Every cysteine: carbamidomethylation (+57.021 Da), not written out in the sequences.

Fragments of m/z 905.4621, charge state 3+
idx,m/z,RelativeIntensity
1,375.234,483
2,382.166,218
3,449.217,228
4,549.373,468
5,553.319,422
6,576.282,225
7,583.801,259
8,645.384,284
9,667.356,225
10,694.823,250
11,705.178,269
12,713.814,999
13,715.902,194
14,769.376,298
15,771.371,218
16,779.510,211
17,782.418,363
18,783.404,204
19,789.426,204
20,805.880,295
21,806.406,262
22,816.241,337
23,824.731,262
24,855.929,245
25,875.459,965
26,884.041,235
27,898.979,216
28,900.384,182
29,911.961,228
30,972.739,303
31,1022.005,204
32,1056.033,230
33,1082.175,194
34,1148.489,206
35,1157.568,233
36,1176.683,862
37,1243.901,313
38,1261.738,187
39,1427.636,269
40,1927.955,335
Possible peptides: {"ETPLKPIPVEALCDFESDQGLISR": 0.90}
Modified residues: only the fixed ones | Elemental formula: C119H192N30O40S | Error: +0.4 ppm | Explained intensity: 35% | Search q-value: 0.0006 | Species: Mus musculus | Precursor neutral mass: 2713.364 Da | Order not fixed by the main ion series: E1-E10, A11-L12, C13-D14, S17-L21, I22-R24
Fragment assignments:
375.23	y3
549.37	int. PLKPI
576.28	y10 2+
713.81	y12 2+
715.90	b13-H2O 2+
782.42	b14 2+
805.88	y14 2+
855.93	b15 2+
875.46	y8
911.96	b16-NH3 2+

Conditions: Sample origin: Mus musculus. Recorded for this sample: material: sperm from caudal epididymis; time: 8 weeks old; multiplexed genotypes: Tmem232 knockout and wild type. Digestion was done with trypsin. Instrument for these spectra: timsTOF Pro. The peak lists were processed by MaxQuant, which moves fragments of known charge to their 1+ m/z.